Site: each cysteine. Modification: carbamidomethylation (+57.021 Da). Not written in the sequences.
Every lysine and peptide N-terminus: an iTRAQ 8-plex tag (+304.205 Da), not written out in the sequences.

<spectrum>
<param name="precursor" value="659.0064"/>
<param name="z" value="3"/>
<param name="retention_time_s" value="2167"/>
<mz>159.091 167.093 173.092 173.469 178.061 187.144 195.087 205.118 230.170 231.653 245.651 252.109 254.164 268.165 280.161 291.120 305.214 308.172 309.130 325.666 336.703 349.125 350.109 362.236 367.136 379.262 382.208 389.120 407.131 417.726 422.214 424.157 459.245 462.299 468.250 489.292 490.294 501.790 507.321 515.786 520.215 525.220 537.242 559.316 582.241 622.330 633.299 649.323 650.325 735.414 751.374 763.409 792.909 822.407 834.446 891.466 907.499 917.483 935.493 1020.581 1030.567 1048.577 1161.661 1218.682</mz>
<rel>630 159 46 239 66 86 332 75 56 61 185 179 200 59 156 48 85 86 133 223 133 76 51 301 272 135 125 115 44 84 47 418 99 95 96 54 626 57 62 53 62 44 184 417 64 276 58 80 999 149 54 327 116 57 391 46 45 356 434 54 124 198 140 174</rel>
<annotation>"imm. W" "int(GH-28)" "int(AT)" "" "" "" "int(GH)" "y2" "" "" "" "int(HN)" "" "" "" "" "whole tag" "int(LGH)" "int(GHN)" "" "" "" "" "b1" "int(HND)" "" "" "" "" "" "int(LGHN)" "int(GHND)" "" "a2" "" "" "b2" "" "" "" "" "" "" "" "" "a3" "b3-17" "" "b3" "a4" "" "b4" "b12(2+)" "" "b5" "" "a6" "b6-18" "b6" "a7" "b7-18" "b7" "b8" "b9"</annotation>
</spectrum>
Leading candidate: GQCLATLLGHNDWVS - 0.99
Matched intensity: 67%
Cleavages seen: 11 of 14
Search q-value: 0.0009
Source protein: Small ribosomal subunit protein RACK1 (ASC1, P38011)
Protein positions: 138-152
Precursor neutral mass: 1973.997 Da
Specificity: one end was not made by the enzyme

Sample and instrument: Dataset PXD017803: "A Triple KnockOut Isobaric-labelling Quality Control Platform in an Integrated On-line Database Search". The material is from Saccharomyces cerevisiae. Enzymatic digestion was performed using trypsin. MS2 fragmentation method: HCD.